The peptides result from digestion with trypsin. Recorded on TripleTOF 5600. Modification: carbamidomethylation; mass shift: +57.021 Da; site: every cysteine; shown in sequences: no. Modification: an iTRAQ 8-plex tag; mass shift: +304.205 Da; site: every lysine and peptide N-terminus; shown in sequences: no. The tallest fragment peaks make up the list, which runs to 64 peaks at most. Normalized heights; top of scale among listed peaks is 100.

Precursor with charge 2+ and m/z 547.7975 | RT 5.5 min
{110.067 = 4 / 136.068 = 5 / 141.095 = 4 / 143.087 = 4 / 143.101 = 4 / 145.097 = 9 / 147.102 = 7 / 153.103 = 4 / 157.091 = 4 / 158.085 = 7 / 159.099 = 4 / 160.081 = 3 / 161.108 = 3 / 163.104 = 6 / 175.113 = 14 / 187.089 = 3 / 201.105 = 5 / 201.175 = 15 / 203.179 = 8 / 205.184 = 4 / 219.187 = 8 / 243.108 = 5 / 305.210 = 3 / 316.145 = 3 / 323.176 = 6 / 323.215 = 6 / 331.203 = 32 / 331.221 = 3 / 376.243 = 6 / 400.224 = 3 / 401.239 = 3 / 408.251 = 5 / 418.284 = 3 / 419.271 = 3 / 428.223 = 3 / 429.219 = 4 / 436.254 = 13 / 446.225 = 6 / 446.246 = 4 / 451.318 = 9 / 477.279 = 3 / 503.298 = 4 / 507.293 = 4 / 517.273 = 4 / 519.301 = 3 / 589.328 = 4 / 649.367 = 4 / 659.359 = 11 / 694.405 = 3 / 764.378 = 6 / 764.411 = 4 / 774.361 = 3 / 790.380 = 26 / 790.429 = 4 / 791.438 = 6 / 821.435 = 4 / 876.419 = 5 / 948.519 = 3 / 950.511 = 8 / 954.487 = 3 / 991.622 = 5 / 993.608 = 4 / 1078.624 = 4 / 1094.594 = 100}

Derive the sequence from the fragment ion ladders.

A precursor at m/z 547.7975 with charge 2+ means a neutral mass of 1093.580 Da.

y-ion series, C-terminus onward, starting at 19.018 (water plus a proton):
y(n) 331.203: +312.185 = possibly R + R
y(n) 517.273: +186.070 = a gap that could be W, or A + D, or E + G
y(n) 659.359: +142.086 = possibly A + A
Gap between the last y ion and the whole peptide (MH+): 435.23 = M with the terminal +304.21

The b ions, taken from the N-terminus, build up from a proton (1.007):
b1 436.254: +435.247 = M with the terminal +304.21
b2 507.293: +71.039 = A
b4 649.367: +142.074 = possibly A + A
b5 764.378: +115.011 = possibly D
Last b -> MH+ - H2O (whole peptide): 312.20 = possibly R + R

Across the two ladders, b 507.293 to the complement of y 517.273: 71.03 = A
Across the two ladders, b 649.367 to the complement of y 517.273: 71.04 = A

That gives MAAA<115.011><312.185>; these steps do not settle the rest.

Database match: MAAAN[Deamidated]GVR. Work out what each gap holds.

- N[Deamidated]: calculated 115.027, observed 115.011
- GVR: calculated 312.191, observed 312.185
Calculated mass 1093.586 Da; observed 1093.580 Da.

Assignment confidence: very likely
Peaks accounted for: 1094.594 = parent, 331.203 = y3, 436.254 = b1, 659.359 = y7, 764.378 = b5, 408.251 = a1, 517.273 = y5, 649.367 = b4, 507.293 = b2, 428.223 = y4-H2O